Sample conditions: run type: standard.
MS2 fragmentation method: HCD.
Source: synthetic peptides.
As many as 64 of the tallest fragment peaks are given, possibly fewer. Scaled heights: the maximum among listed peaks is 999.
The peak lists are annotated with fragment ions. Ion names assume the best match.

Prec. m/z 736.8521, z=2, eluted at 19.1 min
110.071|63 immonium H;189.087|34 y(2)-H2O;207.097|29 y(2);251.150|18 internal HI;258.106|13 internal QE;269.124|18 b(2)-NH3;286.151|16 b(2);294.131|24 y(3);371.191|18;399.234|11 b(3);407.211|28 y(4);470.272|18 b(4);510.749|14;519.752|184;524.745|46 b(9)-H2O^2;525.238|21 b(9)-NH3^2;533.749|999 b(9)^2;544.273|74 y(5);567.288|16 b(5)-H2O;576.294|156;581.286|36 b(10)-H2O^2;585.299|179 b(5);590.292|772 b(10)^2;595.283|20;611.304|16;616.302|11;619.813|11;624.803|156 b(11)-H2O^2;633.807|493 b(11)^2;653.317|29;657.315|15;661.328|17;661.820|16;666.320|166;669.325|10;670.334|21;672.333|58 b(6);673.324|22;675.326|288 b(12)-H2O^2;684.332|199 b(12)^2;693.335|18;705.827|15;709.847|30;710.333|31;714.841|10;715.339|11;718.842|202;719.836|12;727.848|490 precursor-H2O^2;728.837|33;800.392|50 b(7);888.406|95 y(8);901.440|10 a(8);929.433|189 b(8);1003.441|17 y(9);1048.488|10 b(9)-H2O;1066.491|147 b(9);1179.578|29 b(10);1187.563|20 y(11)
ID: ERIADSQEHISTS (99%)
Modified residues: none
Molecular formula: C59H97N19O25
Monoisotopic mass: 1471.6903 Da
Bond coverage: 11 of 12
Precursor neutral mass: 1471.690 Da
Order taken from the database: E1-R2